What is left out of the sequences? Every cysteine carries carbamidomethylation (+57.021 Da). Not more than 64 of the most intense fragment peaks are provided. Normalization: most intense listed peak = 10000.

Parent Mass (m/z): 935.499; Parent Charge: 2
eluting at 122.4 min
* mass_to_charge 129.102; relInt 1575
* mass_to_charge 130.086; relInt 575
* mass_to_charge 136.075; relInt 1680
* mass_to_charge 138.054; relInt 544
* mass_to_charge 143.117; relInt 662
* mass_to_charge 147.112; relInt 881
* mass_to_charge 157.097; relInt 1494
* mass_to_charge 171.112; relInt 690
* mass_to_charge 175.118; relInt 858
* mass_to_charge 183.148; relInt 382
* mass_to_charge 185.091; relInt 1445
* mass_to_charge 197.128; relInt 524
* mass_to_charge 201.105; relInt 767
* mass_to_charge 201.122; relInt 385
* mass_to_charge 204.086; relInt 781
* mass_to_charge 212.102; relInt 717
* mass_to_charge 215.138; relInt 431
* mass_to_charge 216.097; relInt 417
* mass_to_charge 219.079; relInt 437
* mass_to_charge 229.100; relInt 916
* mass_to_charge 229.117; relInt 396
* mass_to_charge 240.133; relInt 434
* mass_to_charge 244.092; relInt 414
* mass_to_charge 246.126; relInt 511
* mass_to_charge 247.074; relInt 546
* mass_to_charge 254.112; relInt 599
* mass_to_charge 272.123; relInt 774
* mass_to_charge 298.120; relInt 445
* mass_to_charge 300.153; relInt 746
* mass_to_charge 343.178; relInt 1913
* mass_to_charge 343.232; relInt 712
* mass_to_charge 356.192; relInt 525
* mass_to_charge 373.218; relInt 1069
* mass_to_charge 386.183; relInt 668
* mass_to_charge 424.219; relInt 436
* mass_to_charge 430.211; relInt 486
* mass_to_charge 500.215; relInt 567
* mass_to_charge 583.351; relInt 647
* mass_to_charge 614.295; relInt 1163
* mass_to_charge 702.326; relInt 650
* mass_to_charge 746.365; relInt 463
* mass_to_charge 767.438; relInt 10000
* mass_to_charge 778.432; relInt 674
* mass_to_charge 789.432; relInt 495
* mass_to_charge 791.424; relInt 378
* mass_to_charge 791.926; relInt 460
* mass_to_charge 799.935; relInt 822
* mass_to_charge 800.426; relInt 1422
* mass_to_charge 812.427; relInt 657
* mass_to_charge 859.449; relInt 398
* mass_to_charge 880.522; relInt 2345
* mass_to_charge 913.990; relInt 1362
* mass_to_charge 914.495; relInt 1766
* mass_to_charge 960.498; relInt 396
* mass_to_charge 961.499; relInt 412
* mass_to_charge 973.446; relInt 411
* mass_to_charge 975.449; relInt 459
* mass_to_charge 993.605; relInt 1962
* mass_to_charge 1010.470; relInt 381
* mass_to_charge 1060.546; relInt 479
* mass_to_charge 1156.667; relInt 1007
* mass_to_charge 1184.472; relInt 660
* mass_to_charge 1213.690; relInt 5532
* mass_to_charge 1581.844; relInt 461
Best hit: SPSPMR[+0.9840]GYLIPSPLPTR
Certainty: 0.90
Formula: C84H136N22O24S | Calculated monoisotopic mass: 1868.9819 Da | Intensity explained: 56% | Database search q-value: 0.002 | Protein's organism: Sparus aurata
Labelled peaks:
767.438	y7
1213.690	y11
880.522	y8
993.605	y9
136.075	Y immonium
157.097	a2
185.091	b2
373.218	y3
1156.667	y10
229.100	internal PM
175.118	y1
799.935	y14 2+
272.123	b3
201.105	internal PM-CO
386.183	internal PMR[+0.9840]
583.351	y5
254.112	b3-H2O
500.215	b5
356.192	y3-NH3
1581.844	y14-NH3
791.926	y14-NH3 2+ iso1
973.446	b9-NH3
791.424	y14-NH3 2+

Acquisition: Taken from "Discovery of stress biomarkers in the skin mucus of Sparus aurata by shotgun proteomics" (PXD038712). Sample from Sparus aurata. Conditions of this sample: material: skin mucus; treatment: hypoxia. Protease for the digest: trypsin. MS/MS acquired on Q Exactive.